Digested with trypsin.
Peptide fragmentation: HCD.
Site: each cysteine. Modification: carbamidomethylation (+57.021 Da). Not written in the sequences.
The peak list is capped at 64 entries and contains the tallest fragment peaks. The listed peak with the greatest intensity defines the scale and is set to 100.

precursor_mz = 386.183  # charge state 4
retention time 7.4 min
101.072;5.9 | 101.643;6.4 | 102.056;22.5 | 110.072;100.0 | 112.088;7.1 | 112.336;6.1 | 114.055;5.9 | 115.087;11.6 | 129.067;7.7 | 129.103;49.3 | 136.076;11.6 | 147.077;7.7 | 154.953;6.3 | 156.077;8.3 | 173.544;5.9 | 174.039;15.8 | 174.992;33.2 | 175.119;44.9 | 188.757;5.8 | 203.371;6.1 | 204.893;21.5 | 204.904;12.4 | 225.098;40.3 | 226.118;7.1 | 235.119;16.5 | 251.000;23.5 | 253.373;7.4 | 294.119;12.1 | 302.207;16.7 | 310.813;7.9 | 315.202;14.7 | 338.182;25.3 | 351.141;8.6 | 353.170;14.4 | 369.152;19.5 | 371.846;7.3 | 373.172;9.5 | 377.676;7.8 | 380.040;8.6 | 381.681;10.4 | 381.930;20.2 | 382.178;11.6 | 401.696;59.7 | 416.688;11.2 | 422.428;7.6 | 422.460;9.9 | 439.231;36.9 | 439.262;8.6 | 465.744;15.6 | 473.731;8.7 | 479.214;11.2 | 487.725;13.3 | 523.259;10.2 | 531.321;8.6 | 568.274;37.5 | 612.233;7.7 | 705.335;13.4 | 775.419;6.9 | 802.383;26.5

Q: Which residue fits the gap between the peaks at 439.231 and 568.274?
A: The two peaks differ by 129.043; this matches glutamate (E), residue mass 129.043.

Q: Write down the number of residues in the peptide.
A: 13 amino acid residues.

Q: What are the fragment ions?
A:
  101.072 imm(Q)
  102.056 imm(E)
  110.072 imm(H)
  112.088 imm(R-NH3)
  136.076 imm(Y)
  175.119 y1+
  225.098 b2+
  235.119 internal-PH
  294.119 b3-H2O+
  338.182 y2+
  351.141 b4-H2O+
  353.170 y5++
  369.152 b4+
  381.681 precursor-H2O++++
  381.930 precursor-NH3++++
  382.178 precursor-NH3++++ M+1
  401.696 y6++
  439.231 y3+
  465.744 y7++
  479.214 b9-NH3++
  487.725 b9++
  523.259 y8++
  568.274 y4+
  612.233 b6+
  705.335 y5+
  802.383 y6+

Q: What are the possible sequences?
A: HSSGQDKPHETYR (prob. 0.99)

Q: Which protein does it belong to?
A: General transcription factor 3C polypeptide 1 (GTF3C1, Q12789), residues 601 to 613.

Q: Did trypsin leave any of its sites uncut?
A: None.

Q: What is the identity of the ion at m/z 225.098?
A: At m/z 225.098: b2+, corresponding to the first 2 residues (HS), charge 1+.

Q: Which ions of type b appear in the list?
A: b2, b4, b6 and b9.